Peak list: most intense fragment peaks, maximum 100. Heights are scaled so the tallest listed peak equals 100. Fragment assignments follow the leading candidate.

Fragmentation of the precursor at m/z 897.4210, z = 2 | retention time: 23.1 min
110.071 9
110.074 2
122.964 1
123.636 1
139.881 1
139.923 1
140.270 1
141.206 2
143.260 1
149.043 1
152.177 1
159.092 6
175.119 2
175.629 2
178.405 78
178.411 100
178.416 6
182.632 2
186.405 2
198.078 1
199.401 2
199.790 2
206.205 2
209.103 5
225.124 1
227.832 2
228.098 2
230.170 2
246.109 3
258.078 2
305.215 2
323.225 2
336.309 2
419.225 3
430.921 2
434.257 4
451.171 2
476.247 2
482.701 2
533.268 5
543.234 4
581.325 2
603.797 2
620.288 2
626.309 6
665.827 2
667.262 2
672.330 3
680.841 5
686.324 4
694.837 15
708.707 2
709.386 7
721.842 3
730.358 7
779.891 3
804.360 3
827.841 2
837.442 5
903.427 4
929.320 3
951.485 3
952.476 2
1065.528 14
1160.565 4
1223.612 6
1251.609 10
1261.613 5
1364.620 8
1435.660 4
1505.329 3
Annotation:
  110.07 immonium H
  159.09 immonium W
  305.22 cleaved tag
  434.26 b1
  543.23 y5
  581.33 b2
  686.32 b8-NH3++
  694.84 b8++
  709.39 b3
  721.84 b9-NH3++
  730.36 b9++
  779.89 b10++
  837.44 b4
  951.49 b5
  1065.53 b6
  1223.61 a7
  1251.61 b7
Assignment: (+304.21)-EFQQNNWHAVGC(+57.02) - 99%
PTMs: a TMTpro tag on the N-terminus and carbamidomethylation on C12; Molecular formula: C72[13C]7H113N21[15N]2O23S; Precursor error: -0.1 ppm; Bond coverage: 10 of 11

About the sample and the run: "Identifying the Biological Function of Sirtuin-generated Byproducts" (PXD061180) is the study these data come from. Sample origin: Homo sapiens. Sample conditions: strain: HCT116; material: cell lysate; extract: soluble fraction after 48-58 °C heat gradient; multiplexed treatments: water control, O-acetyl-ADP-ribose, ADP-ribose, nicotinamide, NAD, AMP (1 mM each). The enzyme used for digestion was trypsin. How were the spectra acquired? On Orbitrap Fusion Lumos, using HCD.